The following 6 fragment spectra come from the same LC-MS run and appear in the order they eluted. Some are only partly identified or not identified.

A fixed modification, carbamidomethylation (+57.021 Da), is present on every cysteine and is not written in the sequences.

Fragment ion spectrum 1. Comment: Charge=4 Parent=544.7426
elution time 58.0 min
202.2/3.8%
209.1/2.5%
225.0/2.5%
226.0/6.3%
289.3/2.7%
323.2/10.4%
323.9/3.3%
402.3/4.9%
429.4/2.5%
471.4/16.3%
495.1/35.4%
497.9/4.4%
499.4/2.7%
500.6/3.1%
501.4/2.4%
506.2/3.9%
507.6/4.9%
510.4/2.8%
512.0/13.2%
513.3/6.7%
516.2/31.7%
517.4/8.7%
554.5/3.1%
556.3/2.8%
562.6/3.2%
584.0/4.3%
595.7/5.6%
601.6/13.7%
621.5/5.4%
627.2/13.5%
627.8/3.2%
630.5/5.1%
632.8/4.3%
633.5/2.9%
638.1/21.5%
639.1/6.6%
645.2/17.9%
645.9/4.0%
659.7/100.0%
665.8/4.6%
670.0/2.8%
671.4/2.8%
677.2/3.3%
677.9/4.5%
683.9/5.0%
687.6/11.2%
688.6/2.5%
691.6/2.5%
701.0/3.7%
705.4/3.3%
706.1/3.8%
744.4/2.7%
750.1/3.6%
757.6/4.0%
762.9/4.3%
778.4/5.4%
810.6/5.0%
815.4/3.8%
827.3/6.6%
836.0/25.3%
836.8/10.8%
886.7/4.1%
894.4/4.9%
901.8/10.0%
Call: DKMMN[Deamidated]GSHYSYSENRVEK
Est. probability: 95%
Alternatives: n/a
Modified residues: deamidation on N5; Monoisotopic mass: 2174.9361 Da; Error: +2.4 ppm
Peak labels: 323.2 = y5(2+); 556.3 = y9(2+); 638.1 = y10(2+) +Y; 471.4 = y11(3+) +H; 778.4 = y13(2+) +GS; 836.0 = y14(2+) +N[Deamidated]; 687.6 = y17(3+) +KMM; 506.2 = b4; 627.2 = y5-18; 601.6 = y15(3+) or b15(3+); 645.2 = y16(3+) or y5; 901.8 = y15(2+) or b15(2+)

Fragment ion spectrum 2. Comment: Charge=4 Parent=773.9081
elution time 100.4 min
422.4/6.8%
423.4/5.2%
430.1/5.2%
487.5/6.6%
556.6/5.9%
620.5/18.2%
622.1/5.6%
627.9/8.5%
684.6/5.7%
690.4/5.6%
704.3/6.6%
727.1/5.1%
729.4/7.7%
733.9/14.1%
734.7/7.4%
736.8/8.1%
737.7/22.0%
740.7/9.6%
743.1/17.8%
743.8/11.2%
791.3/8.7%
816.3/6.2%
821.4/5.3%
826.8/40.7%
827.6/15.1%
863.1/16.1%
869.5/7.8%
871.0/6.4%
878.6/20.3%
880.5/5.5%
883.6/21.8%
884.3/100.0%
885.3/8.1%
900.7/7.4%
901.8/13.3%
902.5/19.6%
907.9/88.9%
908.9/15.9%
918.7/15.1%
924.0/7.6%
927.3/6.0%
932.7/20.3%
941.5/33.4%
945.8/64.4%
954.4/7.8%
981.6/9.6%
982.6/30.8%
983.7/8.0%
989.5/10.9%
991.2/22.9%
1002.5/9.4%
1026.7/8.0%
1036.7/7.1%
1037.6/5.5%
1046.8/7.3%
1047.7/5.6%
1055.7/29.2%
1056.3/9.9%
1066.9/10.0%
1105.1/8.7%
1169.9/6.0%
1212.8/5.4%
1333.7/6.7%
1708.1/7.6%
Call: SGLLAGDRLVEVNGEN[Deamidated]VEKETHQQVVNR as its M+1 isotope
Est. probability: 75%
Alternatives: SGLLAGDRLVEVN[Deamidated]GENVEKETHQQVVNR as its M+1 isotope - 15%
Peak labels, assuming the first: 487.5 = y4; 880.5 = y7 +HQQ; 981.6 = y8 +T; 684.6 = y11(2+) +EKE; 733.9 = y12(2+) +V; 791.3 = y13(2+) +N[Deamidated]; 941.5 = y16(2+) +NGE; 991.2 = y17(2+) +V; 1055.7 = y18(2+) +E; 1105.1 = y19(2+) +V; 907.9 = y24(3+); 945.8 = y25(3+) +L; 1002.5 = y27(3+) +GL; 883.6 = b9; 982.6 = b10 +V; 863.1 = b17(2+); 1056.3 = b20(2+) +EKE; 932.7 = y16-18(2+); 918.7 = b18-18(2+); 826.8 = b23(3+) or y21(3+); 884.3 = y15(2+) or y23(3+); 983.7 = b10 M+1

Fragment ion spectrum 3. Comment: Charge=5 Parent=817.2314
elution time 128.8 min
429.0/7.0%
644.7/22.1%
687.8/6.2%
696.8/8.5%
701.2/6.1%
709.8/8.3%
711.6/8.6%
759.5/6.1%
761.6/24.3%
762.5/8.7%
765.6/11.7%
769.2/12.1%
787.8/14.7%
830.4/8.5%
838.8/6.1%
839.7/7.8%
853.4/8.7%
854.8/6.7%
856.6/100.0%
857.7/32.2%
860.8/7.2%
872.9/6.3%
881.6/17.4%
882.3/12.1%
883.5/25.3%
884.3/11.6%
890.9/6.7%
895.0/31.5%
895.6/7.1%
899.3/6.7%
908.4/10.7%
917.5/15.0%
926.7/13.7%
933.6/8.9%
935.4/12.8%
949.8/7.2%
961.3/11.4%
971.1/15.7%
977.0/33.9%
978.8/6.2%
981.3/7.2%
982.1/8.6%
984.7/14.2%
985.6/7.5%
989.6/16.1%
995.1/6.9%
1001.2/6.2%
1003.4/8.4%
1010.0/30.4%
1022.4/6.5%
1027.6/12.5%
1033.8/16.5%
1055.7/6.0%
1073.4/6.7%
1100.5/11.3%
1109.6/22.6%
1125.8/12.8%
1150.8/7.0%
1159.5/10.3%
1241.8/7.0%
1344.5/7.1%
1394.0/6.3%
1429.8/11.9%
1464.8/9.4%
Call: KIHEEEVRELQ[Deamidated]EQLAQQQVHVEMDVAKPDLTAALR
Est. probability: 35%
Alternatives: KIHEEEVR[Deamidated]ELQEQLAQQQVHVEMDVAKPDLTAALR - 25%; KIHEEEVRELQEQLAQ[Deamidated]QQVHVEMDVAKPDLTAALR - 5%; KIHEEEVRELQEQ[Deamidated]LAQQQVHVEMDVAKPDLTAALR - 5%
The fragments leave the site open.
Peak labels, assuming the first: 644.7 = y6; 759.5 = y7 +D; 856.6 = y8 +P; 429.0 = y8(2+); 984.7 = y9 +K; 1055.7 = y10 +A; 701.2 = y13(2+) +MDV; 765.6 = y14(2+) +E; 883.5 = y16(2+) +HV; 854.8 = y23(3+); 761.6 = b12(2+); 882.3 = b14(2+) +QL; 917.5 = b15(2+) +A; 1109.6 = b18(2+) +QQQ; 1159.5 = b19(2+) +V; 895.0 = b22(3+) +HVE; 1464.8 = b24(2+) +MD; 977.0 = b24(3+); 1010.0 = b25(3+) +V; 1033.8 = b26(3+) +A; 857.7 = y8 M+1; 985.6 = y9 M+1

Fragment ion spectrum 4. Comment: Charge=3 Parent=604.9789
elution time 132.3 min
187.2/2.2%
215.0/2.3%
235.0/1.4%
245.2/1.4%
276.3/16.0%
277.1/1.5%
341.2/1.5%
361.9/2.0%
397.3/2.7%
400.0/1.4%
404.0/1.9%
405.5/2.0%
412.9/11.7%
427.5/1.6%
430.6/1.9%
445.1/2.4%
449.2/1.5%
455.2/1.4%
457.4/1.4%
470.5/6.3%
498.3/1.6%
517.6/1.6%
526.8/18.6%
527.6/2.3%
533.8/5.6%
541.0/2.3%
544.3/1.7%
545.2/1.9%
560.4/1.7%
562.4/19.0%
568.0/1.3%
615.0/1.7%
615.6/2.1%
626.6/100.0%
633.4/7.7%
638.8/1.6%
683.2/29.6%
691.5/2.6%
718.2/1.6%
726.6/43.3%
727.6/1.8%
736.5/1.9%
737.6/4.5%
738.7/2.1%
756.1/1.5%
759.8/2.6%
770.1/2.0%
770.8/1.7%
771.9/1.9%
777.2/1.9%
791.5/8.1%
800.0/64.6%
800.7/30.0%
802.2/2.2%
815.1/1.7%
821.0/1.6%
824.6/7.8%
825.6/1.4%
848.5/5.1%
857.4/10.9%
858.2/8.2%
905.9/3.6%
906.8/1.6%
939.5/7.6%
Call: VDFSLAGALN[Deamidated]SGFKETR
Est. probability: 95%
Alternatives: n/a
Modified residues: deamidation on N10; Monoisotopic mass: 1811.9054 Da; Error: +5.2 ppm
Peak labels: 276.3 = y2 +TR; 737.6 = y6; 824.6 = y7 +S; 412.9 = y7(2+); 939.5 = y8 +N[Deamidated]; 470.5 = y8(2+); 526.8 = y9(2+) +L; 626.6 = y12(2+) +AGA; 683.2 = y13(2+) +L; 726.6 = y14(2+) +S; 800.0 = y15(2+) +F; 857.4 = y16(2+) +D; 633.4 = b6; 848.5 = y16-18(2+); 187.2 = a2; 562.4 = b5 or y10(2+); 738.7 = y6 M+1; 825.6 = y7 M+1

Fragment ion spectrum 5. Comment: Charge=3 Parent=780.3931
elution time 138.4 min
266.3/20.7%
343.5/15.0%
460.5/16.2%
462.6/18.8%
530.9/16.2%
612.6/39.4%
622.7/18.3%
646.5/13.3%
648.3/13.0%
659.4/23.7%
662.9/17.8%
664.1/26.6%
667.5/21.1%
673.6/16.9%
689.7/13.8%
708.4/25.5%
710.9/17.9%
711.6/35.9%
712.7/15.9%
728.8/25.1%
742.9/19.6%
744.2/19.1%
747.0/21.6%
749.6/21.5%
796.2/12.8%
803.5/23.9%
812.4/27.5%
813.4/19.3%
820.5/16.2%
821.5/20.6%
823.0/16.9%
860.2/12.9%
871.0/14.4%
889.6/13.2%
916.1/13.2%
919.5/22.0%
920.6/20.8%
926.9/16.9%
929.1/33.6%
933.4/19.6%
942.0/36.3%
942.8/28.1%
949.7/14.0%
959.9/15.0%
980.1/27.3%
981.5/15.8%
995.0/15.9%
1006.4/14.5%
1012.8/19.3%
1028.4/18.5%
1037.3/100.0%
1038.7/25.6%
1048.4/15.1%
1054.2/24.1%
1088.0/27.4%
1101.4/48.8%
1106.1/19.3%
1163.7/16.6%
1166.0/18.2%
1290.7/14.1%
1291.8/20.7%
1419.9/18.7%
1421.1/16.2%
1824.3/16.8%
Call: HQILEQAVEDYAETVHQLSK as its M+1 isotope
Est. probability: 35%
Alternatives: HQILEQAVEDYAETVHQ[Deamidated]LSK - 20%
Deamidation and a 13C precursor both add about 1 Da.
Peak labels, assuming the first: 612.6 = y5; 711.6 = y6 +V; 942.0 = y8 +ET; 1012.8 = y9 +A; 1290.7 = y11 +DY; 1419.9 = y12 +E; 530.9 = y14(3+) +AV; 1037.3 = y18(2+); 1101.4 = y19(2+) +Q; 266.3 = b2 +HQ; 749.6 = b6; 820.5 = b7 +A; 919.5 = b8 +V; 460.5 = b8(2+); 1163.7 = b10 +ED; 664.1 = b11(2+) +Y; 1028.4 = y18-18(2+); 712.7 = y6 M+1

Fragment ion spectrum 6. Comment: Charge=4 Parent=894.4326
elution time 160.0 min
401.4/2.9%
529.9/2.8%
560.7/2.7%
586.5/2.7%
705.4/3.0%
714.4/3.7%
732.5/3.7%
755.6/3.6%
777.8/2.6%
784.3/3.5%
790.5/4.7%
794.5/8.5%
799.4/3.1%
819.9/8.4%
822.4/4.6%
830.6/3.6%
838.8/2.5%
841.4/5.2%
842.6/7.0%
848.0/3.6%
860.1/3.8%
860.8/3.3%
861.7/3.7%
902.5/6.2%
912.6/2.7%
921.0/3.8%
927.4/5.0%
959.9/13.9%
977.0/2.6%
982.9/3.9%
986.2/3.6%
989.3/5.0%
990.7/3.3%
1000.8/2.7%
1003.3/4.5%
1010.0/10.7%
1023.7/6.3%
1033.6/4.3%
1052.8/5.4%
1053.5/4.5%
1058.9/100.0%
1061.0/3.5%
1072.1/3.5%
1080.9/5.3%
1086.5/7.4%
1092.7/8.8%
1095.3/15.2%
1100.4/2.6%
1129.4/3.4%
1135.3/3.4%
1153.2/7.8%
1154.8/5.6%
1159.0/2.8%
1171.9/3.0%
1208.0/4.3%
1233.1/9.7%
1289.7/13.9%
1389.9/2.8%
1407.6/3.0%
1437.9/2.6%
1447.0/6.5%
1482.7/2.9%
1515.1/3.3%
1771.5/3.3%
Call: IGETPLADSILCDGLTDAFHN[Deamidated]YHMGITAENVAK
Est. probability: 70%
Alternatives: n/a
Peak labels: 732.5 = y7; 1033.6 = y10 +MGI; 959.9 = y17(2+); 1095.3 = y20(2+) +GLT; 1153.2 = y21(2+) +D; 1233.1 = y22(2+) +C; 1289.7 = y23(2+) +L; 1389.9 = y25(2+) +SI; 1482.7 = y27(2+) +AD; 1058.9 = y29(3+) +PL; 401.4 = b4; 714.4 = y7-18; 819.9 = b16-18(2+); 1092.7 = y30(3+) or b11-18

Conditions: Biological source: Bos taurus. Sample conditions: material: brain cortex; health: healthy; treatment: aged (16-24 years). The sample was digested using trypsin. Measured on LTQ Orbitrap (CID). Expect fragment mass errors of up to 0.5 m/z.